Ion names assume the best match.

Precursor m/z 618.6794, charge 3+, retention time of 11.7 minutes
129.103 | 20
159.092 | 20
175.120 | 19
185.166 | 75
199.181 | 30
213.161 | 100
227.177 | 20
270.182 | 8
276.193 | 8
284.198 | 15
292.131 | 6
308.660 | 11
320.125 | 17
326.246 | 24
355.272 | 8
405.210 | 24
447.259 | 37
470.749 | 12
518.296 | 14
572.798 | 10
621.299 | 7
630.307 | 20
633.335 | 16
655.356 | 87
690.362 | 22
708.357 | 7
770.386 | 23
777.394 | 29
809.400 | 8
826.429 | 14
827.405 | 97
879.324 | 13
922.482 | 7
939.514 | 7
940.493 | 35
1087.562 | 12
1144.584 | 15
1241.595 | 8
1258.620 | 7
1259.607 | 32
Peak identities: b2 (213.161), y7 (827.405), y5 (655.356), a2 (185.166), y8 (940.493), y11 (1259.607), internal LI-CO (199.181), y3 (405.210), b3 (326.246), y6 (770.386), internal LI (227.177), y11²⁺ (630.307), y1 (175.120), internal N(deam)GF (320.125), internal ILG (284.198), y10 (1144.584), y4 (518.296), y9 (1087.562), y8²⁺ (470.749), y10²⁺ (572.798), internal LGV (270.182), y11-H2O (1241.595), y7-H2O (809.400), y11-H2O²⁺ (621.299), y13²⁺ (708.357), y8-H2O (922.482)
Best match: VLILGVN(deam)GFIGN(deam)HLTER
Conf.: confident
Close rivals: n/a
Chemical formula: C84H136N22O25; Matched intensity: 77%; Bonds covered: 13 of 16; Protein: Bifunctional polymyxin resistance protein ArnA (arnA, Q8XDZ3); Residues: 318-334; Organism: Escherichia coli; Observed mass: 1853.016 Da

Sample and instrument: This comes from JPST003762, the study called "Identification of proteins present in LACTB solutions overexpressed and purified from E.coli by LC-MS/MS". Derived from Escherichia coli. The sample: material: purified recombinant LACTB protein solution; genotype: LACTB S164A mutant (catalytic serine removed). Enzyme used for proteolysis: trypsin. Data were collected with HCD fragmentation on Q Exactive.